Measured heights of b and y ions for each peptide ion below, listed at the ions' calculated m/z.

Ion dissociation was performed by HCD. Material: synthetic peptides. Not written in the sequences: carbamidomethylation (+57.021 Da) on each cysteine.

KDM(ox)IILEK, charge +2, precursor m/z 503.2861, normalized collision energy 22
147.1128 | 100.0% y1
244.1292 | 16.3% b2
276.1554 | 40.3% y2
309.1700 | 1.7% b5++
365.7120 | 1.9% b6++
389.2395 | 22.7% y3
391.1646 | 3.7% b3
430.2333 | 2.0% b7++
439.2386 | 2.5% y7++
502.3235 | 8.3% y4
615.4076 | 4.2% y5
617.3327 | 21.8% b5
730.4167 | 25.6% b6
859.4594 | 46.9% b7
877.4699 | 77.9% y7

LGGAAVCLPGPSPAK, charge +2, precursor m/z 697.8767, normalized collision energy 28
147.1128 | 5.6% y1
171.1128 | 7.0% b2
218.1499 | 1.4% y2
228.1343 | 19.1% b3
299.1714 | 23.2% b4
315.2027 | 13.2% y3
370.2085 | 32.0% b5
402.2347 | 0.9% y4
463.7419 | 1.9% y9++
469.2769 | 24.3% b6
499.2875 | 5.1% y5
513.2761 | 3.6% y10++
548.7946 | 1.9% y11++
556.3090 | 7.6% y6
612.8239 | 2.1% y13++
629.3076 | 11.1% b7
641.3347 | 5.9% y14++
653.3617 | 100.0% y7
742.3916 | 11.8% b8
766.4457 | 25.1% y8
896.4658 | 2.6% b10
926.4764 | 89.9% y9
1025.5448 | 48.6% y10
1080.5507 | 2.3% b12
1096.5819 | 32.9% y11
1167.6190 | 3.2% y12
1224.6405 | 3.0% y13
1248.6405 | 1.2% b14
1281.6620 | 5.4% y14

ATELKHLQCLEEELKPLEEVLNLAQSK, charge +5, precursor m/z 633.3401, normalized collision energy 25
147.1128 | 2.5% y1
173.0921 | 1.1% b2
234.1448 | 5.1% y2
273.6659 | 1.9% y5++
330.6874 | 6.7% y6++
362.2034 | 6.4% y3
387.2294 | 10.0% y7++
415.2187 | 1.2% b4
433.2405 | 40.9% y4
436.7636 | 0.8% y8++
461.2613 | 1.6% b8++
546.3246 | 25.2% y5
597.8186 | 5.1% b10++
660.3675 | 71.9% y6
678.3627 | 5.6% b17+++
721.3769 | 16.2% b18+++
726.8612 | 5.8% b12++
764.3911 | 100.0% b19+++
773.4516 | 20.0% y7
791.3825 | 12.8% b13++
797.4139 | 47.7% b20+++
835.1086 | 2.4% b21+++
847.9246 | 11.9% b14++
873.1229 | 7.5% b22+++
874.1265 | 3.5% y22+++
911.9720 | 3.1% b15++
921.5153 | 1.1% b8
1017.0404 | 1.5% b17++
1081.5459 | 2.8% b9
1081.5618 | 2.8% b18++
1146.0830 | 23.4% b19++
1195.6172 | 5.9% b20++
1252.1593 | 1.0% b21++

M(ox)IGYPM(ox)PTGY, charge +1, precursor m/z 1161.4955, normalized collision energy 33
182.0812 | 2.2% y1
239.1026 | 2.5% y2
261.1267 | 19.6% b2
318.1482 | 25.8% b3
340.1503 | 7.1% y3
437.2031 | 100.0% y4
481.2115 | 5.9% b4
578.2643 | 3.0% b5
584.2385 | 6.4% y5
681.2913 | 45.0% y6
725.2997 | 2.2% b6
844.3546 | 2.1% y7
901.3760 | 0.8% y8

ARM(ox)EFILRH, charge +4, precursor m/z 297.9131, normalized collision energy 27
156.0768 | 65.0% y1
188.0941 | 3.7% b3++
213.1346 | 11.1% y3++
228.1455 | 33.8% b2
269.6766 | 21.2% y4++
312.1779 | 26.0% y2
343.2108 | 6.5% y5++
373.2027 | 2.2% y8+++
375.1809 | 9.1% b3
425.2619 | 100.0% y3
504.2235 | 7.9% b4
538.3460 | 31.5% y4
685.4144 | 2.8% y5